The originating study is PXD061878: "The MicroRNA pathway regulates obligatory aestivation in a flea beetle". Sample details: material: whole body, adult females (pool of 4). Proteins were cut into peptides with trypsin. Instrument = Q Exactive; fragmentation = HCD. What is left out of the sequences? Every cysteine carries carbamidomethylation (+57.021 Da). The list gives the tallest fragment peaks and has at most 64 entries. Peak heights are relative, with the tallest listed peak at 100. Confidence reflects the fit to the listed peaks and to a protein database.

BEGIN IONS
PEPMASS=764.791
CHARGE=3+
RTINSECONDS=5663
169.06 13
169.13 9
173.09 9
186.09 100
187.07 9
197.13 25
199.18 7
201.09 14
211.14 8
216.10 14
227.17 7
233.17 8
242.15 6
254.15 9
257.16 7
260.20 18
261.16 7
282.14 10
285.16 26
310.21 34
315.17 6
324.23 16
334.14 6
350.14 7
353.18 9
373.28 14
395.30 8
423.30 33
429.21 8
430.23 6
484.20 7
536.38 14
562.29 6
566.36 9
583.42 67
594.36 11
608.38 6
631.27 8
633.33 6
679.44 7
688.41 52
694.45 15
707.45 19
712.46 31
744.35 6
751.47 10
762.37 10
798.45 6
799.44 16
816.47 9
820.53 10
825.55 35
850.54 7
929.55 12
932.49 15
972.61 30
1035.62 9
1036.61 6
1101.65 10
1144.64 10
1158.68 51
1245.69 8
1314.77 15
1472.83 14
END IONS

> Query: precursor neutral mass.
Subtract 1.00728 from the m/z and multiply the result by 3: 2291.351 Da.

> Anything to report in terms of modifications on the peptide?
No modification to report.

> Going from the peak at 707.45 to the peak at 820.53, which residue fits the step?
A difference of 113.08 is observed; it matches leucine or isoleucine (L/I), residue mass 113.08.

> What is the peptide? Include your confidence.
- ANVPVLLISAGVGEFLEPLLIK - 99%

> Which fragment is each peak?
260.20: y2; 373.28: y3; 583.42: y5; 712.46: y6; 825.55: y7; 972.61: y8; 1101.65: y9; 1158.68: y10; 1314.77: y12; 1472.83: y14; 186.09: b2; 285.16: b3; 594.36: b6; 707.45: b7; 820.53: b8; 1035.62: b11; 694.45: y6-H2O; 169.06: b2-NH3; 257.16: a3; 169.13: int. VP-CO; 187.07: int. GE; 197.13: int. VP; 199.18: int. LL-CO; 211.14: int. PL; 216.10: int. SAG; 227.17: int. LL; 233.17: int. FL-CO; 261.16: int. FL; 310.21: int. PVL; 315.17: int. SAGV; 324.23: int. PLL; 334.14: int. GEF; 423.30: int. PVLL; 536.38: int. PVLLI
Likely interfering peptide: EAVSDFLVALTSQLQPSMLLK/3 at m/z 764.08, with 201.09: b2; 688.41: y6; 762.37: b7; 816.47: y7; 929.55: y8; 1144.64: y10; 1245.69: y11